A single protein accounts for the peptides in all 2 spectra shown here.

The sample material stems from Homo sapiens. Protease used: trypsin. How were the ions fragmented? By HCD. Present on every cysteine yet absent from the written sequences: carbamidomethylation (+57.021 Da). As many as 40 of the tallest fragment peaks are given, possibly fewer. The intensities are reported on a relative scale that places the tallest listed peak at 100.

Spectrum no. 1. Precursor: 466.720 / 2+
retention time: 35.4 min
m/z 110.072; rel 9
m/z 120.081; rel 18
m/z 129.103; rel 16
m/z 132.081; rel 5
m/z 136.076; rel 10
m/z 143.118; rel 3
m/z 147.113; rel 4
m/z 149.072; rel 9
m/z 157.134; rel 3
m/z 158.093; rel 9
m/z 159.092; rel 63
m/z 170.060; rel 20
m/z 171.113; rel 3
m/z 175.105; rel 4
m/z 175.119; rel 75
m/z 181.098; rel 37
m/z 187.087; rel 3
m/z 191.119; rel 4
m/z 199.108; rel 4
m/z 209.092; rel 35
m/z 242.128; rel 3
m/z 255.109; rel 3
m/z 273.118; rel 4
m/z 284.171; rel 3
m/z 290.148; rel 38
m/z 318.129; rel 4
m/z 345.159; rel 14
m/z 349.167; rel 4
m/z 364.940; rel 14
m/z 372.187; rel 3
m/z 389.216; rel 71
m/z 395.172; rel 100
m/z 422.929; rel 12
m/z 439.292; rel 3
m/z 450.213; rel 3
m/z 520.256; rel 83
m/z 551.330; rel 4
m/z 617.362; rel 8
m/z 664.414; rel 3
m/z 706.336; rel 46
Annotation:
mz,ion
158.093,y1-NH3
159.092,imm(W)
175.119,y1
199.108,a2
209.092,b2-H2O
273.118,y2-NH3
290.148,y2
318.129,int WM
345.159,y5-NH3²⁺
372.187,y3-NH3
389.216,y3
395.172,b3-H2O
520.256,y4
706.336,y5
Sequences that fit:
* EPWMVDR - 0.99

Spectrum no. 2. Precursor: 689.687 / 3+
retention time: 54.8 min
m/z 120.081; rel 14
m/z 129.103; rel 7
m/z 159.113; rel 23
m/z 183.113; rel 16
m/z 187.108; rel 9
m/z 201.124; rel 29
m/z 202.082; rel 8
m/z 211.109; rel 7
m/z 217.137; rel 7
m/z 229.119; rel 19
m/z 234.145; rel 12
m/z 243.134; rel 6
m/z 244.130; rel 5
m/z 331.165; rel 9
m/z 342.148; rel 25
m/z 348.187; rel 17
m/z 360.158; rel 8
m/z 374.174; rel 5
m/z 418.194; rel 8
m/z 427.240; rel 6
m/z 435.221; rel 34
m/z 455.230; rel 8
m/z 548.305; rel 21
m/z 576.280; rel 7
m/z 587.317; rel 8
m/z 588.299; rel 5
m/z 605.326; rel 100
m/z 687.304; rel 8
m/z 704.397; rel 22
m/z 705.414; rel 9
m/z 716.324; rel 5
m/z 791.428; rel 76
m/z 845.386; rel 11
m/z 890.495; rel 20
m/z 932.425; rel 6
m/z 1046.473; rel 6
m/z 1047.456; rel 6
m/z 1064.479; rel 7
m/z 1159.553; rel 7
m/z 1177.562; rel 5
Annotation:
mz,ion
120.081,imm(F)
129.103,y1-H2O
159.113,int VS-CO
187.108,int VS
201.124,a2
202.082,int SN
211.109,b2-H2O
229.119,b2
234.145,y2
243.134,int LE
244.130,int SVG
331.165,y3-NH3
342.148,b3-H2O
348.187,y3
360.158,b3
374.174,int MLE
418.194,y4-NH3
435.221,y4
455.230,b4-H2O
548.305,y5
587.317,y6-H2O
588.299,y6-NH3
605.326,y6
704.397,y7
716.324,b6
791.428,y8
845.386,b7-H2O
890.495,y9
932.425,b8-H2O
1047.456,b9-NH3
1064.479,b9
1159.553,b10-H2O
1177.562,b10
Sequences that fit:
* EVMLENFSNLVSVGLSNSK - 0.99

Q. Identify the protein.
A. Zinc finger protein 829 (ZNF829, Q3KNS6).

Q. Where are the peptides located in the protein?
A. EVMLENFSNLVSVGLSNSK (62-80), EPWMVDR (92-98).

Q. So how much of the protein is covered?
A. The covered part amounts to 26 of 432 residues (6%).